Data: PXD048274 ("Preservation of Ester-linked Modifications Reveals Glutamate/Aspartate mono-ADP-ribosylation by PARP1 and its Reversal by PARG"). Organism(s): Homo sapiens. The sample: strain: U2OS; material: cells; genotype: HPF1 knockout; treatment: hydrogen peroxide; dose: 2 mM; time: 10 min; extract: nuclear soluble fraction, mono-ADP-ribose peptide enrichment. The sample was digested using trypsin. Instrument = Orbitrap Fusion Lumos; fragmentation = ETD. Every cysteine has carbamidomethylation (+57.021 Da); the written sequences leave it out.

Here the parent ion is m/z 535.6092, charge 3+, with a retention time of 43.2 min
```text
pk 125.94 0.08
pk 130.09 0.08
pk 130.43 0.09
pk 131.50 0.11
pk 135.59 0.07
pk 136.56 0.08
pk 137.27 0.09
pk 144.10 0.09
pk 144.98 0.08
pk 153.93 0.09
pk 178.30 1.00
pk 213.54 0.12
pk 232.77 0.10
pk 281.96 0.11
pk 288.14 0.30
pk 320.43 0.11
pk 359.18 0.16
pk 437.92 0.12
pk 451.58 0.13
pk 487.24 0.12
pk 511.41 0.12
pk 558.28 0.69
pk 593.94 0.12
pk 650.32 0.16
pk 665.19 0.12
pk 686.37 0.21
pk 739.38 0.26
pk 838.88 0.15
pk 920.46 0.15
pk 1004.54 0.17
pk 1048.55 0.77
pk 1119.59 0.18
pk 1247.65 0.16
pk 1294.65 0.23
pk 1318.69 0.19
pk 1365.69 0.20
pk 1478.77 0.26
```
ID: (-17.03)-QLAEAHAQAKAQAER
Posterior probability: 0.99
Chemical formula: C67H109N23O23
Matched intensity: 56%
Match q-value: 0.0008
Taxon: Homo sapiens
Observed mass: 1603.806 Da
Stretches of unproven order: L2-H6, A7-A9, E14-R15
Annotated peaks: {"z_2+": 288.14, "z_3+": 359.18, "z_4+": 487.24, "z_5+": 558.28, "z_6+": 686.37, "z_14++": 739.38, "c_6+": 650.32, "c_9+": 920.46, "c_10+": 1048.55, "c_11+": 1119.59, "c_12+": 1247.65, "c_13+": 1318.69, "z_12+H+": 1294.65, "z_13+H+": 1365.69, "z_14+H+": 1478.77}